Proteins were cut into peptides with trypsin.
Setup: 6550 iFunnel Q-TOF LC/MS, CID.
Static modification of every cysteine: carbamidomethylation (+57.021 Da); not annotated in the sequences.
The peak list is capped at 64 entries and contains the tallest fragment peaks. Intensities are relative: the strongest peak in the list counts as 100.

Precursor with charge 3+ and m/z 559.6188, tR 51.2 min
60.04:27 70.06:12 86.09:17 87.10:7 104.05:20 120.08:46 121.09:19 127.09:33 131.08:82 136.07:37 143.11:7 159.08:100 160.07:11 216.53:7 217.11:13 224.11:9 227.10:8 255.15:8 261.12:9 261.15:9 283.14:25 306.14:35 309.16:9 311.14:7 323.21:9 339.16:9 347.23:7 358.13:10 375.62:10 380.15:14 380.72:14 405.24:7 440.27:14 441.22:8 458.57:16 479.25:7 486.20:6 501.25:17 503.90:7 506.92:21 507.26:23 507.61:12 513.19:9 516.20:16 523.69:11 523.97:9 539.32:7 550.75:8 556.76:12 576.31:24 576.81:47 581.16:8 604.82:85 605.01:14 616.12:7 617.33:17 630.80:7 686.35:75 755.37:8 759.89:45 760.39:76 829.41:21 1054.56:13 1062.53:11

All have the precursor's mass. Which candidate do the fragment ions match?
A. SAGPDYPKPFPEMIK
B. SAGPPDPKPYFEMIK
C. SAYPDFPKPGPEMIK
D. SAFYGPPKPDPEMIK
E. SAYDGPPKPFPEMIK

SAFYGPPKPDPEMIK, listed as D.

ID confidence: very high
Fragment ions:
70.06: imm P
104.05: imm M
120.08: imm F
131.08: a(2)
136.07: imm Y
159.08: b(2)
227.10: internal PE
283.14: internal FY-CO
306.14: b(3)
311.14: internal FY
479.25: y(8)²⁺
506.92: y(13)³⁺
576.31: y(10)²⁺
604.82: y(11)²⁺
617.33: y(5)
686.35: y(12)²⁺
759.89: y(13)²⁺
760.39: y(13)²⁺+i
829.41: y(7)
1054.56: y(9)